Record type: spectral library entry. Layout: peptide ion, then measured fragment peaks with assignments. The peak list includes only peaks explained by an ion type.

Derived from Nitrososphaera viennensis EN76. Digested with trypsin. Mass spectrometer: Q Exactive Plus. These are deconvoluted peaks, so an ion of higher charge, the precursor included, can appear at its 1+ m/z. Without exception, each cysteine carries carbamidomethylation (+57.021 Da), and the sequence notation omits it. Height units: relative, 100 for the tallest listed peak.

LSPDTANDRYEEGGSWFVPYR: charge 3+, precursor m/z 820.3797
(173.129 30) "a2"
(175.119 10) "y1"
(185.092 17) "internal-SP"
(201.124 19) "b2"
(213.087 26) "internal-PD"
(218.121 1) "y3(2+)"
(246.124 2) "internal-SW-CO"
(274.118 2) "internal-SW"
(296.125 2) "internal-PDT-H2O"
(300.120 5) "internal-SPD"
(314.134 8) "internal-PDT"
(334.156 1) "internal-WF"
(385.171 2) "internal-PDTA"
(418.210 4) "y3-NH3"
(435.234 52) "y3"
(534.302 33) "y4"
(681.372 56) "y5"
(867.452 24) "y6"
(954.485 7) "y7"
(973.453 10) "y16(2+)"
(1011.507 2) "y8"
(1068.519 10) "y9"
(1197.571 10) "y10"
(1645.766 10) "y13"
(1874.851 24) "y15"
(2028.914 5) "y17-H2O"
(2046.931 59) "y17"
(2143.948 9) "y18-H2O"
(2161.962 50) "y18"
(2240.991 10) "y19-H2O"
(2259.011 100) "y19"
(2346.027 13) "y20"
How sure: 99%

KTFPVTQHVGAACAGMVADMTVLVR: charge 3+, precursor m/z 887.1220
(212.138 7) "b2-H2O"
(230.150 7) "b2"
(289.097 3) "internal-CAG"
(359.208 4) "b3-H2O"
(365.195 2) "internal-QHV"
(367.172 3) "internal-TQH"
(377.217 17) "b3"
(387.272 7) "y3"
(470.257 10) "b8(2+)"
(486.342 3) "y4"
(519.790 3) "b9(2+)"
(548.300 6) "b10(2+)"
(563.292 6) "internal-PVTQH"
(587.387 9) "y5"
(662.360 10) "internal-PVTQHV"
(718.431 39) "y6"
(784.435 2) "b7-H2O"
(785.430 3) "b7-NH3"
(802.446 8) "b7"
(833.454 42) "y7"
(869.439 5) "b17-H2O(2+)"
(904.492 100) "y8"
(939.501 15) "b8"
(1003.563 58) "y9"
(1038.565 6) "b9"
(1134.596 21) "y10"
(1166.632 16) "b11"
(1191.620 68) "y11"
(1237.669 15) "b12"
(1262.662 39) "y12"
(1397.696 11) "b13"
(1422.695 15) "y13"
(1468.738 8) "b14"
(1493.734 17) "y14"
(1525.761 48) "b15"
(1564.767 7) "y15"
(1621.787 61) "y16"
(1656.804 19) "b16"
(1720.840 2) "y17"
(1755.887 5) "b17"
(1857.906 10) "y18"
(2283.135 42) "y22"
(2430.216 12) "y23"
How sure: 99%